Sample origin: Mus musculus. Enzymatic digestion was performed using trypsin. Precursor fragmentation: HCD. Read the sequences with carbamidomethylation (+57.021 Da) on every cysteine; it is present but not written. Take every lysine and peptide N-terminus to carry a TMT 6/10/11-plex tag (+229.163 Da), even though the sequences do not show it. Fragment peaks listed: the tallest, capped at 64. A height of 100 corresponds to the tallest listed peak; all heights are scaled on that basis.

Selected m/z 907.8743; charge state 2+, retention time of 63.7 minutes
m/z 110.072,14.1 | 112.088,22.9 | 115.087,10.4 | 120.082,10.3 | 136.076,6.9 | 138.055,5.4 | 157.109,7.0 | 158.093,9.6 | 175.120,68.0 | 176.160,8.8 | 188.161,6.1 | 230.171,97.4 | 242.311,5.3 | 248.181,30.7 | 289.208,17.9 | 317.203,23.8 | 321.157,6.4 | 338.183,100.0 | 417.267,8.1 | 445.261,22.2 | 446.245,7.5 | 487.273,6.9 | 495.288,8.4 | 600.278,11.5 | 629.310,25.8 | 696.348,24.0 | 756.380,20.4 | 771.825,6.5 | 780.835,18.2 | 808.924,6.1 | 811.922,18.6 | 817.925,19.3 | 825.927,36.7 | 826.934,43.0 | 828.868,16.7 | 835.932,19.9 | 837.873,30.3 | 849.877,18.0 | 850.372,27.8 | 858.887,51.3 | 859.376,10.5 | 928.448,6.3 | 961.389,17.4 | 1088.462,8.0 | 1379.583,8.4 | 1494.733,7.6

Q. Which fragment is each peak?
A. 175.120 = y1 +R, 338.183 = y2 +Y, 756.380 = y5 +FRD, 1088.462 = y8 +CGD, 317.203 = b1 +S, 445.261 = b2 +Q, 157.109 = y1-H2O, 158.093 = y1-NH3, 321.157 = y2-NH3, 629.310 = b4-H3PO4, 961.389 = b7-H3PO4, 1379.583 = b10-H3PO4, 771.825 = b11-H3PO4++, 289.208 = a1, 417.267 = a2, 858.887 = precursor-H3PO4++, 112.088 = imm(R-NH3), 120.082 = imm(F), 136.076 = imm(Y), 230.171 = cleaved tag

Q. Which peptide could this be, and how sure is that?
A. SQS[+79.9663]DCGDFRDYR, high

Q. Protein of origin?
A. CapZ-interacting protein (Rcsd1, Q3UZA1), residues 177 to 188.